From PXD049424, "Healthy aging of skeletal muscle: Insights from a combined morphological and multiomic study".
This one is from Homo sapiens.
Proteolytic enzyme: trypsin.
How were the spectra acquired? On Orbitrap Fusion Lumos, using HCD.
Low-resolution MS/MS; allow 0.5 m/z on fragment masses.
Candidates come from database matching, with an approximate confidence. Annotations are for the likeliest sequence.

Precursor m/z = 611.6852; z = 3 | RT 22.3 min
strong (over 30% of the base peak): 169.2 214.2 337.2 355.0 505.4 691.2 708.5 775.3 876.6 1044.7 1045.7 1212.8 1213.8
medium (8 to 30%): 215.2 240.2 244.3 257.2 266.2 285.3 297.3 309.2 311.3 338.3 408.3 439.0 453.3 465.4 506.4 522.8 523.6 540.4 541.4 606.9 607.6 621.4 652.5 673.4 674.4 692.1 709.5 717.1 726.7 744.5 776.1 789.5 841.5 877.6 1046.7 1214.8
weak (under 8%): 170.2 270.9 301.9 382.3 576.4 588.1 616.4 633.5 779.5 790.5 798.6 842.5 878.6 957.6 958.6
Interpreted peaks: 244.3: y2 +PK; 540.4: y5 +PAK; 270.9: y5++; 708.5: y7 +PA; 355.0: y7++; 779.5: y8 +A; 876.6: y9 +P; 439.0: y9++; 1044.7: y11 +PA; 522.8: y11++; 1212.8: y13 +PA; 606.9: y13++; 691.2: y15++ +PA; 726.7: y16++ +A; 775.3: y17++ +P; 588.1: y20+++ +AAA; 214.2: b3 +AAA; 285.3: b4 +A; 382.3: b5 +P; 453.3: b6 +A; 621.4: b8 +PA; 789.5: b10 +PA; 957.6: b12 +PA; 633.5: y14-H2O++; 257.2: a4; 541.4: y5 isotope; 709.5: y7 isotope; 790.5: b10 isotope; 877.6: y9 isotope; 1045.7: y11 isotope
Peptide candidates:
#1 AAAAPAPAPAPAPAPAPAKPK (99%)
Modified residues: none; Molecular formula: C85H137N23O22; Backbone bonds with an ion: 12 of 20; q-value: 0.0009; Protein match: Myosin light chain 1/3, skeletal muscle isoform (MYL1, P05976); Taxon: Homo sapiens; Cleavage: one end was not made by the enzyme; Order taken from the database: P7-A8, P9-A10, P11-A12, P15-A16, P17-K19, P20-K21